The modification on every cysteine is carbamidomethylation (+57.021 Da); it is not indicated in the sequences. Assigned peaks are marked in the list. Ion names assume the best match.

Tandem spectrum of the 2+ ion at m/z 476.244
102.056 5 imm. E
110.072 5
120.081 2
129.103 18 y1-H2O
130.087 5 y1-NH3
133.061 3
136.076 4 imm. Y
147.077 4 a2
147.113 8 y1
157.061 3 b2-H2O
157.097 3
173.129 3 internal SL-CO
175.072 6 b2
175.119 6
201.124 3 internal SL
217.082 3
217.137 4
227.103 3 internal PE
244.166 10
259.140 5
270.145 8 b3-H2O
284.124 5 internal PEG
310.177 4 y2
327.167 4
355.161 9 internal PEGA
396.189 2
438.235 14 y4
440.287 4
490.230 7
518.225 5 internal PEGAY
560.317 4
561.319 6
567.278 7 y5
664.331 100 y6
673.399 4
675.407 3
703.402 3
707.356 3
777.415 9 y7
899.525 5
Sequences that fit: {"SSLPEGAYK": "99%"}
Mods: none; Elemental formula: C42H66N10O15; Monoisotopic mass: 950.4709 Da; Share of listed intensity explained: 72%; Bonds covered: 6 of 8; Residues the ladder does not order: G6-A7

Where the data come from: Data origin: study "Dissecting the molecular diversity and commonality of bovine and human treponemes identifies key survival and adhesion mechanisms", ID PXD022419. Sample conditions: organism: Treponema phagedenis; material: cell pellet. The proteins underwent trypsin digestion. The spectra were recorded on Q Exactive.